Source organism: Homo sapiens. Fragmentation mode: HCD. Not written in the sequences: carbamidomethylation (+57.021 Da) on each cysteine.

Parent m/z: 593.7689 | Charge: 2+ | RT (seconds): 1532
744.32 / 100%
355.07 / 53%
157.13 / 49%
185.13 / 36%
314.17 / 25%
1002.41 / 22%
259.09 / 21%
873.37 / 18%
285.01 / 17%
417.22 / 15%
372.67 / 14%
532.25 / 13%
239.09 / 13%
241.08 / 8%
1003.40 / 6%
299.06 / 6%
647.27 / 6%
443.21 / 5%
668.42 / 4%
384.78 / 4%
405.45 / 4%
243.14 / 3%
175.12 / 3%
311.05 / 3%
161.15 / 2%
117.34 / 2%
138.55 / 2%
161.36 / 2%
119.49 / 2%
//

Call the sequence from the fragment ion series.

Taking the precursor at m/z 593.7689 with its charge of 2+, we get a neutral mass of 1185.523 Da.

Take water plus a proton (19.018) as the start and read the y series from the C-terminus:
y1 175.12: +156.10 = R
y3 417.22: +242.10 = possibly N + Q
y4 532.25: +115.03 = D
y5 647.27: +115.02 = D
y6 744.32: +97.05 = P
y7 873.37: +129.05 = E
y8 1002.41: +129.04 = E
End of the y ladder to MH+: 184.12 = possibly A + L/I

b series, reading in from the N-terminus, initial value a proton (1.007):
b2 185.13: +184.12 = possibly A + L/I
b3 314.17: +129.04 = E
b4 443.21: +129.04 = E

Partial sequence: (184.12 Da)EEPDD(242.10 Da)R.

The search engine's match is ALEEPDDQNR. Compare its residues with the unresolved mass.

AL accounts for the 184.12 gap (calc. 184.121).
QN accounts for the 242.10 gap (calc. 242.102).
Calculated mass 1185.526 Da; observed 1185.523 Da.

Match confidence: 99%
Matched peaks:
mz,ion
157.13,a2
175.12,y1
185.13,b2
241.08,int. EE-H2O
243.14,int. LE
259.09,int. EE
314.17,b3
372.67,y6(2+)
417.22,y3
443.21,b4
532.25,y4
647.27,y5
744.32,y6
873.37,y7
1002.41,y8